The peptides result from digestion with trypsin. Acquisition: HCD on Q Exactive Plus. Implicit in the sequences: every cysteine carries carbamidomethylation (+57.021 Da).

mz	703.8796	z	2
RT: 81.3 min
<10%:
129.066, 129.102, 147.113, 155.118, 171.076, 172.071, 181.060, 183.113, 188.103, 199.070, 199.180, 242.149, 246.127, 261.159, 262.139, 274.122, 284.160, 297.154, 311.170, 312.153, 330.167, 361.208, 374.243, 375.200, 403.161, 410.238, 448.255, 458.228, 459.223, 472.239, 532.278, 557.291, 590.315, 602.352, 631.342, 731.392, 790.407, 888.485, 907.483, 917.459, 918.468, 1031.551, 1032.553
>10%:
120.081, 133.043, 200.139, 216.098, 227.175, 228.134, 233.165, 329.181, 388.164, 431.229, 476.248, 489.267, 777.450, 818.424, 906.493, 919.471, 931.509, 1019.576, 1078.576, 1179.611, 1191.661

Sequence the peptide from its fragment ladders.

The precursor ion (m/z 703.8796, charge 2+) has a neutral mass of 1405.745 Da.

The y series is read from the C-terminus and starts from water plus a proton (19.018):
y1 147.113: +128.095 = K
y2 262.139: +115.026 = D
y3 361.208: +99.069 = V
y4 489.267: +128.059 = Q
y5 602.352: +113.085 = L/I
y6 731.392: +129.040 = E
y7 818.424: +87.032 = S
y8 931.509: +113.085 = L/I
y9 1078.576: +147.067 = F
y10 1191.661: +113.085 = L/I
From the last y ion to the whole peptide (MH+): 215.09 = perhaps N + T, or Q + S (order unknown)

In the b series, reading runs from the N-terminus and begins at a proton (1.007):
b2 216.098: +215.091 = perhaps N + T, or Q + S (order unknown)
b3 329.181: +113.083 = L/I
b4 476.248: +147.067 = F

Combined: [215.091 Da]LFLSELQVDK. These steps give only the mass of each gap. Mass does not tell L from I, so L stands for either.

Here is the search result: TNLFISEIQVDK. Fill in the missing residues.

- TN: calculated 215.091, observed 215.091
Calculated mass 1405.745 Da; observed 1405.745 Da.

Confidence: 0.99
Ion assignments: {"y1": 147.113, "y2": 262.139, "y3": 361.208, "y4": 489.267, "y5": 602.352, "y6": 731.392, "y7": 818.424, "y8": 931.509, "y9": 1078.576, "y10": 1191.661, "b2": 216.098, "b3": 329.181, "b4": 476.248, "y1-H2O": 129.102, "y4-NH3": 472.239, "b2-NH3": 199.070, "b3-H2O": 311.170, "b3-NH3": 312.153, "b4-NH3": 459.223, "a2": 188.103, "a4": 448.255, "NL-CO internal": 200.139, "NL internal": 228.134, "LF-CO internal": 233.165, "IQ internal": 242.149, "LF internal": 261.159, "ISE internal": 330.167, "LFI internal": 374.243, "NLF internal": 375.200, "imm F": 120.081}